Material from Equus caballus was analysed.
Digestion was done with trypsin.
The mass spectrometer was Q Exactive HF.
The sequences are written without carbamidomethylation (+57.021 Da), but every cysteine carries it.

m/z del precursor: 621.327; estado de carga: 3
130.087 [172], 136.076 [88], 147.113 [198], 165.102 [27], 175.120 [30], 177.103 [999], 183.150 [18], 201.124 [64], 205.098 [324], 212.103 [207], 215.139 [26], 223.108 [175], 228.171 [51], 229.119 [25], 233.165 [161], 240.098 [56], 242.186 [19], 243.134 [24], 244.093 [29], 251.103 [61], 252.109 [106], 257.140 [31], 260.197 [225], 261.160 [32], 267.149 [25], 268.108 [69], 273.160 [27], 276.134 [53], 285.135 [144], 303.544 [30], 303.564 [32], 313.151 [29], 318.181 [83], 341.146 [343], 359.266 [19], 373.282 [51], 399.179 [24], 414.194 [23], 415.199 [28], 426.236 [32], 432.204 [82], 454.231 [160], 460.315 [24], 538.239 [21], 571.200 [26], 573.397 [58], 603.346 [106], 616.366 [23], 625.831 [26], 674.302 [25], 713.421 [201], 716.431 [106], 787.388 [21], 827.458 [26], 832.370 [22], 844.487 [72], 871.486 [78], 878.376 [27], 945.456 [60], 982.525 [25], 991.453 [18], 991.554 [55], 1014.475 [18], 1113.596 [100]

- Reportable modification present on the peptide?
  No, there is none to report.

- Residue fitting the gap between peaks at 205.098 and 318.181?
  The two peaks differ by 113.083; this matches leucine or isoleucine (L/I), residue mass 113.084.

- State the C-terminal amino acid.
  K, lysine.

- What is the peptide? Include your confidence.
  1. GFLFFHNQGTPNEIIK	0.99

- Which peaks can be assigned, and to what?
  a2: 177.103
internal PNE: 341.146
b2: 205.098
y2: 260.197
internal PN: 212.103
y6: 713.421
y1: 147.113
y1-NH3: 130.087
internal FL-CO: 233.165
internal PNEI: 454.231
internal FH: 285.135
internal HN: 252.109
y10: 1113.596
b3: 318.181
internal FFH: 432.204
y8: 871.486
y3: 373.282
internal FL: 261.160
internal FH-CO: 257.140
internal NE: 244.093
internal TPN: 313.151
y11++: 625.831
internal EI-CO: 215.139
y9-NH3: 982.525
internal EI: 243.134
internal FHN: 399.179
y5: 616.366
y2-H2O: 242.186

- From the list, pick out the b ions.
  b2 and b3.

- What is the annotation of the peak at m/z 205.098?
  At m/z 205.098: b2, corresponding to the first 2 residues (GF), charge 1+.

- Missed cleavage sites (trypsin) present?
  Missed sites: 0.

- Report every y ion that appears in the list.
  y1, y2, y3, y5, y6, y8, y10 and y11.